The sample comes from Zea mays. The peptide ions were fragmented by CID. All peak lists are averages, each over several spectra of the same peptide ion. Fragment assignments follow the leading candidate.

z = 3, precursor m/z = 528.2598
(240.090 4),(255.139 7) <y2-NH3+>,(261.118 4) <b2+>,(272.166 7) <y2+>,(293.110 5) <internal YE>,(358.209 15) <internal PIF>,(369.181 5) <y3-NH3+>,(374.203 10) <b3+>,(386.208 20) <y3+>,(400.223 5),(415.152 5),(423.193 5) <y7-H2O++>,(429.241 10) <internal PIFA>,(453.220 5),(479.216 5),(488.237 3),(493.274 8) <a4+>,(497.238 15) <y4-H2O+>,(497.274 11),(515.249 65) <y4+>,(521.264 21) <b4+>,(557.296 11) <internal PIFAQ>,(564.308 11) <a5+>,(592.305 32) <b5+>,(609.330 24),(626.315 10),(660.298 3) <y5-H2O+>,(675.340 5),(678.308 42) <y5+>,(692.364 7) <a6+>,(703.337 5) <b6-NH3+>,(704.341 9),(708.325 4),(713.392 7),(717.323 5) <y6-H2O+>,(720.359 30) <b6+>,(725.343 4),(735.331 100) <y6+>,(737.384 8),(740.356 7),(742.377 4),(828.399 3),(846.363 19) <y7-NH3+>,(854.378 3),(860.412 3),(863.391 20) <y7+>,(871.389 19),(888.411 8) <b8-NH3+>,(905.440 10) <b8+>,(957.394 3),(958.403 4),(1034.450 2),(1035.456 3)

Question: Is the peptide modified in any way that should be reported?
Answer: No, none.

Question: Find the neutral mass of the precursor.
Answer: Using (m/z − 1.00728) × 3, the mass is 1581.758 Da.

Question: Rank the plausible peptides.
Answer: YPIFAQQGYENPR (0.99)